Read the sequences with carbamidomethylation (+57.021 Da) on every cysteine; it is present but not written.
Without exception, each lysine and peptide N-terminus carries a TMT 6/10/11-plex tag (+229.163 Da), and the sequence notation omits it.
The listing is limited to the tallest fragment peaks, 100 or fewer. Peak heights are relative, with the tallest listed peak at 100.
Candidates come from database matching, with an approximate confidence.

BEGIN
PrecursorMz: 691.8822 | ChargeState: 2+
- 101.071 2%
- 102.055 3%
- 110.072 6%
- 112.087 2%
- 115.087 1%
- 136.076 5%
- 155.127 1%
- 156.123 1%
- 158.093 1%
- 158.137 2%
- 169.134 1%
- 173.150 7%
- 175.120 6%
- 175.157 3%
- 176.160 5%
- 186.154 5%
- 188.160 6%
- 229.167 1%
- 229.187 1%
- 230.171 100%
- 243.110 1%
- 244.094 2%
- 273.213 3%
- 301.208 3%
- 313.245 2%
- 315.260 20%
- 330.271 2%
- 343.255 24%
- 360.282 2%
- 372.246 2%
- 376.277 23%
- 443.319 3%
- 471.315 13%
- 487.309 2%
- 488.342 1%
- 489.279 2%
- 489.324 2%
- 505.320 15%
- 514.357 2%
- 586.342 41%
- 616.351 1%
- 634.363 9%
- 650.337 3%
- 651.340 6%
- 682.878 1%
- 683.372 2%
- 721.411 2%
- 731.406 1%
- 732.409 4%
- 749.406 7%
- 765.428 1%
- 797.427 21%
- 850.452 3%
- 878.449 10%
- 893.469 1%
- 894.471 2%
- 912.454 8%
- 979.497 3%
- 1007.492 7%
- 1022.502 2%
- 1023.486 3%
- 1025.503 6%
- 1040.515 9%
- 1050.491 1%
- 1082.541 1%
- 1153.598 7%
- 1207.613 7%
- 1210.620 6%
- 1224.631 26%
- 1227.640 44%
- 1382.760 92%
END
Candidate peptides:
- LQDYEEK (99%)
Mods: only the fixed ones | Precursor error: +0.3 ppm | Matched intensity: 69% | Bond coverage: 6 of 6 | Species: Homo sapiens | Neutral mass: 1381.750 Da | Order not fixed by the main ion series: none
Identified fragments: imm Q at 101.071, imm E at 102.055, imm Y at 136.076, cleaved tag at 230.171, a1 at 315.260, b1 at 343.255, y1 at 376.277, a2 at 443.319, b2 at 471.315, y2-18 at 487.309, y2 at 505.320, b3 at 586.342, y3-18 at 616.351, y3 at 634.363, precursor-18^2+ at 682.878, precursor-17^2+ at 683.372, a4 at 721.411, b4 at 749.406, y4 at 797.427, a5 at 850.452, b5 at 878.449, y5 at 912.454, a6 at 979.497, b6 at 1007.492, y6-18 at 1022.502, y6-17 at 1023.486, y6 at 1040.515, precursor at 1382.760

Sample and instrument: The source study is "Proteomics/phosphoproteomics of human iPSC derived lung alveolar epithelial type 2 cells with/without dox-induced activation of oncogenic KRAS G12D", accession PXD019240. The material is from Homo sapiens. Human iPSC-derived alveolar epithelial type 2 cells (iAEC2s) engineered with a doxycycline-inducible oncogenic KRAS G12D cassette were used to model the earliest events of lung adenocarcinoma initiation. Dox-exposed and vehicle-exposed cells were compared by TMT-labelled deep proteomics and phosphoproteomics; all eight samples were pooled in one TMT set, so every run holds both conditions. Recorded for this sample: strain: iPSC line with NKX2-1 GFP and SFTPC tdTomato reporters; material: iPSC-derived alveolar epithelial type 2 cells; genotype: doxycycline-inducible KRAS G12D in AAVS1; extract: whole proteome; tmt mix: doxycycline vs vehicle. Proteolytic enzyme: trypsin. Acquisition instrument: Q Exactive HF-X. Fragment peaks have been charge-reduced to 1+ wherever their charge could be determined.